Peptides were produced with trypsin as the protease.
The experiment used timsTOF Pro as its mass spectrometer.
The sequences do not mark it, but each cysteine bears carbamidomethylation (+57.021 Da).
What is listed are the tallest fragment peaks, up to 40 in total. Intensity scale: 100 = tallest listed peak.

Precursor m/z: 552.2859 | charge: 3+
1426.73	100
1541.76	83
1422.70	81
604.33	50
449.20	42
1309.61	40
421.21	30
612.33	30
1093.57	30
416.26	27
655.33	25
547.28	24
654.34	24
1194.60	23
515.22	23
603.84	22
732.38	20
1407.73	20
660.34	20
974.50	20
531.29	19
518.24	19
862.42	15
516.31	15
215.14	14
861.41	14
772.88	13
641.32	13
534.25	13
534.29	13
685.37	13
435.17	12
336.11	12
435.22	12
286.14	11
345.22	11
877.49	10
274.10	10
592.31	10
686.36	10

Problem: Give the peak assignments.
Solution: 612.33: y5, 877.49: y7 +KH, 1093.57: y9 +TD, 547.28: y9++, 603.84: y10++ +I, 685.37: y11++ +Y, 1426.73: y12 +G, 1541.76: y13 +D, 286.14: b3 +LDG, 449.20: b4 +Y, 1422.70: b12, 215.14: y2-H2O, 974.50: y8-H2O, 421.21: a4, 435.22: int GYIT, 518.24: int DKHH

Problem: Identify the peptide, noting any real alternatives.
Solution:
#1 LDGYITDKHHLELT, almost certain

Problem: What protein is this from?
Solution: OAR protein (CCNA_00974, A0A0H3C6X0), residues 356 to 369.

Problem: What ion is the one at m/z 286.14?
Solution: Ion: b3. m/z: 286.14. Corresponds to the first 3 residues (LDG), charge 1+.